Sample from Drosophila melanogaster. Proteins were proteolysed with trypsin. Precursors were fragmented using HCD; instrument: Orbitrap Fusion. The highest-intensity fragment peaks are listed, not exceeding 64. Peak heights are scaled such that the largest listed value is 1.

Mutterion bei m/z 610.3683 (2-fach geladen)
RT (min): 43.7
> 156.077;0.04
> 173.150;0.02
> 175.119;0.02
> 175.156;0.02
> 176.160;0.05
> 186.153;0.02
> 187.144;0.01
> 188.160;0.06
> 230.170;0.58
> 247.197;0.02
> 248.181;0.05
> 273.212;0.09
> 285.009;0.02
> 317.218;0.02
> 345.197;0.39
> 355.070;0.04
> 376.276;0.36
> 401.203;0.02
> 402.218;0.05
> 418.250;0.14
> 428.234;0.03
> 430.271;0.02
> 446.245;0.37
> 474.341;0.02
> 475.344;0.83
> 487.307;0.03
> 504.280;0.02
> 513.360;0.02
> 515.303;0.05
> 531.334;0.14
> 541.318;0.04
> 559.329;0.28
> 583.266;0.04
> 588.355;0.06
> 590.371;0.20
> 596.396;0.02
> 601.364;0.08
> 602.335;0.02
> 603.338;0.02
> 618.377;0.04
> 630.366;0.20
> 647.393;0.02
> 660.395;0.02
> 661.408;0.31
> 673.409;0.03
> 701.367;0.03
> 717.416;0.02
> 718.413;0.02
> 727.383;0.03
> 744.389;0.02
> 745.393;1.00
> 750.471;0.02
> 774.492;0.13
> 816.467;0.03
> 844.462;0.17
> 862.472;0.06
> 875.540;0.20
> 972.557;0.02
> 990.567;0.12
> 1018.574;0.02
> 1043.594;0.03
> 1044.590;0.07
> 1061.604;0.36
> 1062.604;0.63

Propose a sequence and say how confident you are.
[TMT6plex]-DTIADVK[TMT6plex] (99%)

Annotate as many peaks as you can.
230.170 → intact tag
345.197 → b1
376.276 → y1
401.203 → int(TIAD)
418.250 → a2
428.234 → b2-H2O
446.245 → b2
475.344 → y2
531.334 → a3
541.318 → b3-H2O
559.329 → b3
590.371 → y3
601.364 → precursor-H2O++
630.366 → b4
661.408 → y4
727.383 → b5-H2O
745.393 → b5
774.492 → y5
816.467 → a6
844.462 → b6
875.540 → y6

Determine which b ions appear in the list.
b1, b2, b3, b4, b5 and b6.

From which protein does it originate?
LD24308p (orion, Q9W3M4), residues 429 to 435.

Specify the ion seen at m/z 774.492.
Ion: y5. m/z: 774.492. Corresponds to the last 5 residues (IADVK), charge 1+.

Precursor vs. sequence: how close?
Theoretical m/z = 610.3686, thus error = -0.4 ppm.